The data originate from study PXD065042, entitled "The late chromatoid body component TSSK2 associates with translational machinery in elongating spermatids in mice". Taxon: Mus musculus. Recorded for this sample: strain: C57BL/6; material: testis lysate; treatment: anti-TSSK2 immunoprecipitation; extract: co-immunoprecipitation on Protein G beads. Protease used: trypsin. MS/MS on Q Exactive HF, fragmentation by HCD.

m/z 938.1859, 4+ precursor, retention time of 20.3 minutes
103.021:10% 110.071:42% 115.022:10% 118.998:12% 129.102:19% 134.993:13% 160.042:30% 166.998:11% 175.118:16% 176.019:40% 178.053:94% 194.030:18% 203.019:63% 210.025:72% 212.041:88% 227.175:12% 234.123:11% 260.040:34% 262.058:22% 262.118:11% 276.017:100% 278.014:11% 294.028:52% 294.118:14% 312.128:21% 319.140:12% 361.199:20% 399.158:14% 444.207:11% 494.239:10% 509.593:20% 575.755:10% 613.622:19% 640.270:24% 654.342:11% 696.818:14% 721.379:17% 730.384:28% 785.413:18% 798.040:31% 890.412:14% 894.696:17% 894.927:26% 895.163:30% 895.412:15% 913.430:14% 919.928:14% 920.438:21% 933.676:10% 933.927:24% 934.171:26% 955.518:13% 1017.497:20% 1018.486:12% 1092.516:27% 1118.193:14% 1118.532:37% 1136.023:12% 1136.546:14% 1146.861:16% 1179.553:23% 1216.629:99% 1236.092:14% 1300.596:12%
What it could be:
1) SSHSIC(cam)NVQHELSSPNPAQKESREENWQEWR (0.90)
Modifications: carbamidomethylation on C6
Calculated mass: 3748.7037 Da
Precursor mass error: +2.9 ppm
Share of listed intensity explained: 22%
Bond coverage: 9 of 30
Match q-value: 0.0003
Organism: Mus musculus
Measured neutral mass: 3748.714 Da
Fragment ions:
y1	175.118
y2	361.199
y17²⁺	1092.516
y18²⁺	1136.023
y19²⁺	1179.553
y20²⁺	1236.092
y21²⁺	1300.596
y28³⁺	1146.861
b3	312.128
b4	399.158
b10²⁺	575.755
b11²⁺	640.270
b12²⁺	696.818
b3-H2O	294.118
b5-H2O	494.239
precursor-H2O⁴⁺	933.676
precursor-NH3⁴⁺	933.927
Imm-H	110.071
precursor-NH3⁴⁺ iso1	934.171